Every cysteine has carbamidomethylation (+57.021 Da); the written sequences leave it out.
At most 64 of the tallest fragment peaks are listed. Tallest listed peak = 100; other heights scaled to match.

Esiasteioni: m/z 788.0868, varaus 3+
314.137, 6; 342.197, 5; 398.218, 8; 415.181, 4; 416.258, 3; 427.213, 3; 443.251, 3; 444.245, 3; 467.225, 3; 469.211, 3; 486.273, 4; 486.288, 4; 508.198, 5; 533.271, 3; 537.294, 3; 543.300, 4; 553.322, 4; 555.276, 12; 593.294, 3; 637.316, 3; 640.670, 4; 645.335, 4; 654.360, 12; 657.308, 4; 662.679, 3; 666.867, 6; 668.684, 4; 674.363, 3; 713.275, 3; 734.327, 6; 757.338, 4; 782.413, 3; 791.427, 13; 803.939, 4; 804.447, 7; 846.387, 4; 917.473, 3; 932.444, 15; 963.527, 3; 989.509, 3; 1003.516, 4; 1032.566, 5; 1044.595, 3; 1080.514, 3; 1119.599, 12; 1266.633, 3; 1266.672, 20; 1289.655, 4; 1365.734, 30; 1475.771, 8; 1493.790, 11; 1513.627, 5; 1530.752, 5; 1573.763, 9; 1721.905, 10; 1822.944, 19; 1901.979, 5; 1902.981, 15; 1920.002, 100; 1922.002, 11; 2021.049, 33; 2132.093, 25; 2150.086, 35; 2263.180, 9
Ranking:
#1 VLETPTDLQVFSAGLHTHLAGR (99%)
PTMs: none | Formula: C105H168N30O32 | Protein match: DBH-like monooxygenase protein 2 homolog isoform X2 (LOC113120505, A0A6P6RL59) | Protein positions: 359-380
Interpreted peaks: b3 at 342.197, TPTD internal at 415.181, y4 at 416.258, b4 at 443.251, y8-NH3++ at 444.245, y5 at 553.322, PTDLQ internal at 555.276, y6 at 654.360, y13-H2O++ at 674.363, precursor-NH3+++ at 782.413, y7 at 791.427, y15++ at 803.939, y15++ M+1 at 804.447, y10 at 1032.566, y11 at 1119.599, y12 at 1266.672, y13 at 1365.734, y14-H2O at 1475.771, y14 at 1493.790, y16 at 1721.905, y17 at 1822.944, y18-H2O at 1901.979, y18-NH3 at 1902.981, y18 at 1920.002, y19 at 2021.049, y20-H2O at 2132.093, y20 at 2150.086, y21 at 2263.180

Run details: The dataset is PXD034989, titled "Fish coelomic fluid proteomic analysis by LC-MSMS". The enzyme used for digestion was trypsin. Instrument for these spectra: timsTOF Pro.